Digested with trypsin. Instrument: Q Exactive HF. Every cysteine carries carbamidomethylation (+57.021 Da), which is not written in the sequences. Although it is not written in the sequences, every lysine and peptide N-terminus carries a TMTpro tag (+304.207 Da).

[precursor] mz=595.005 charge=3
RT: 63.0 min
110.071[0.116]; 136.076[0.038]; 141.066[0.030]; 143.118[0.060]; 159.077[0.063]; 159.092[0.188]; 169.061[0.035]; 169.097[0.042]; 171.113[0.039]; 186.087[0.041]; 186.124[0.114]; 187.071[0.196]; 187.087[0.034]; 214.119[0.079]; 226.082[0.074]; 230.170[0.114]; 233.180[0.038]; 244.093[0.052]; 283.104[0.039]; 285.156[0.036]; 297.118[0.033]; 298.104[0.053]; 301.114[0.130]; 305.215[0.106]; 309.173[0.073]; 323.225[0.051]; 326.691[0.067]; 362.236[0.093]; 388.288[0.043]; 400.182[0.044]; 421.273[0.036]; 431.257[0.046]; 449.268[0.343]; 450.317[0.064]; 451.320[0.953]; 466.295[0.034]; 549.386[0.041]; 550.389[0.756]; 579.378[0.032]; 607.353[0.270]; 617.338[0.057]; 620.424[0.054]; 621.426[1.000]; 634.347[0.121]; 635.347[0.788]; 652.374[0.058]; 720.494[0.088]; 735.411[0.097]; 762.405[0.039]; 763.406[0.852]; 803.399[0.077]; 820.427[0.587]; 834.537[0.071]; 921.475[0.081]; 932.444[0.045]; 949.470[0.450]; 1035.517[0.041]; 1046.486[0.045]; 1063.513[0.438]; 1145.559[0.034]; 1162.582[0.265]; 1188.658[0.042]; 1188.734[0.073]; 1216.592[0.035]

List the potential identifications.
1) GSWQGENVAVK 0.99

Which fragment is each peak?
143.118 -> internal VA-CO; 159.077 -> internal GE-CO; 159.092 -> W immonium; 169.061 -> internal GE-H2O; 171.113 -> internal VA; 186.087 -> internal QG; 186.124 -> internal NV-CO; 187.071 -> internal GE; 214.119 -> internal NV; 226.082 -> internal EN-H2O; 244.093 -> internal EN; 283.104 -> internal GEN-H2O; 285.156 -> internal NVA; 301.114 -> internal GEN; 305.215 -> whole tag; 362.236 -> b1; 400.182 -> internal GENV; 421.273 -> a2; 431.257 -> b2-H2O; 449.268 -> b2; 451.320 -> y1; 550.389 -> y2; 607.353 -> a3; 617.338 -> b3-H2O; 621.426 -> y3; 635.347 -> b3; 720.494 -> y4; 735.411 -> a4; 763.406 -> b4; 803.399 -> b5-NH3; 820.427 -> b5; 834.537 -> y5; 921.475 -> a6; 932.444 -> b6-NH3; 949.470 -> b6; 1035.517 -> a7; 1046.486 -> b7-NH3; 1063.513 -> b7; 1145.559 -> b8-NH3; 1162.582 -> b8; 1216.592 -> b9-NH3

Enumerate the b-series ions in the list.
b1, b2, b3, b4, b5, b6, b7 and b8.